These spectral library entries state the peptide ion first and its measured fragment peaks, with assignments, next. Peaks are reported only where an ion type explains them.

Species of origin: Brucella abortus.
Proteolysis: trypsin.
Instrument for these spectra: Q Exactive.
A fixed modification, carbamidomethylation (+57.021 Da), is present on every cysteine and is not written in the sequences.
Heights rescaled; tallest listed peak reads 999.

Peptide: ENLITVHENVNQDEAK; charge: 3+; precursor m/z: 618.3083
129.10 242 y1-H2O
130.09 136 y1-NH3
147.11 193 y1
197.13 38 int(IT-H2O)
200.14 131 y2-H2O
201.12 40 y2-NH3
215.14 43 int(IT)
216.10 49 a2
218.15 325 y2
226.08 457 b2-H2O
237.13 150 int(VH)
239.11 30 int(HE-CO)
244.09 459 b2
249.10 32 int(HE-H2O)
267.11 137 int(HE)
320.17 82 int(TVH-H2O)
329.18 124 a3
338.18 258 int(TVH)
339.17 418 b3-H2O
347.19 127 y3
357.18 85 b3
358.14 28 int(NQD)
366.18 33 int(VHE)
381.15 43 int(HEN)
462.22 115 y4
467.22 112 int(TVHE)
480.22 94 int(VHEN)
583.27 45 y10-H2O++
583.76 99 y10-NH3++
590.28 96 y5
592.27 999 y10++
641.80 144 y11++
683.81 96 y12-NH3++
687.29 81 y6-NH3
692.33 454 y12++
704.32 393 y6
739.87 30 y13-H2O++
740.36 42 y13-NH3++
748.87 273 y13++
803.39 97 y7
805.41 132 y14++
917.43 373 y8
1028.47 39 y9-H2O
1029.44 88 y9-NH3
1033.50 37 b9-NH3
1046.48 493 y9
1183.54 303 y10
Probability correct: 0.99

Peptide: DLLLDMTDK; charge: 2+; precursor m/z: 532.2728
129.10 63 y1-H2O
201.12 999 a2
229.12 425 b2
262.14 56 y2
342.20 56 b3
363.19 270 y3
494.23 102 y4
609.26 314 y5
722.34 364 y6
835.42 426 y7
Probability correct: 0.99